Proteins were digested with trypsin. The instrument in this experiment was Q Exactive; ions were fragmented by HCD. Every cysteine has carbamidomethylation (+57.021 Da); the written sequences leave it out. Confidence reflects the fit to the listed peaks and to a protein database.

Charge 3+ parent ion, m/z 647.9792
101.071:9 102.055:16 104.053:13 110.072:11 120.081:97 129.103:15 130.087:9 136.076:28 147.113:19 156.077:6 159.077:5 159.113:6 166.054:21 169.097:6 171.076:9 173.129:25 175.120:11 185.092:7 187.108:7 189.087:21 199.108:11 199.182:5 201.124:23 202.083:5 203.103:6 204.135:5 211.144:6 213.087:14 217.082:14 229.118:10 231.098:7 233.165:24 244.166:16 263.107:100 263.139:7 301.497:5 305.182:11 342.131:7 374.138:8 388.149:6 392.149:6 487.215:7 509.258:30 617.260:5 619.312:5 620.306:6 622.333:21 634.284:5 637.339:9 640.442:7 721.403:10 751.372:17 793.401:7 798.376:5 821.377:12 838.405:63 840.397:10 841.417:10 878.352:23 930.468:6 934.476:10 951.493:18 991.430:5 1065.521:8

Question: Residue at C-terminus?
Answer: K (lysine).

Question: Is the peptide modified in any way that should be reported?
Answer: None.

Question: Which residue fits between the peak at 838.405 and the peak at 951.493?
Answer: The spacing of 113.088 matches leucine or isoleucine (L/I), whose residue mass is 113.084.

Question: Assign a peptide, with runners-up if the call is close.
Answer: VSANDFEDLLSNQGFSAK
Confidence: 99%

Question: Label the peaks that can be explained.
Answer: imm(Q) 101.071, imm(E) 102.055, imm(F) 120.081, y_1-H2O 129.103, y_1-NH3 130.087, y_1 147.113, a_2 159.113, b_2-H2O 169.097, b_2 187.108, y_2-NH3 201.124, y_3 305.182, int. SAND 388.149, b_5 487.215, b_6-NH3 617.260, y_6-NH3 620.306, b_6 634.284, y_7 751.372, y_8-NH3 821.377, y_8 838.405, b_8 878.352, y_9 951.493, b_9 991.430

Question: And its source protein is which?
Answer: Cyclin-G-associated kinase (GAK, A0A8V0YRN4, Gallus gallus), residues 1207 to 1224.

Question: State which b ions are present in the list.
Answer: b2, b5, b6, b8 and b9.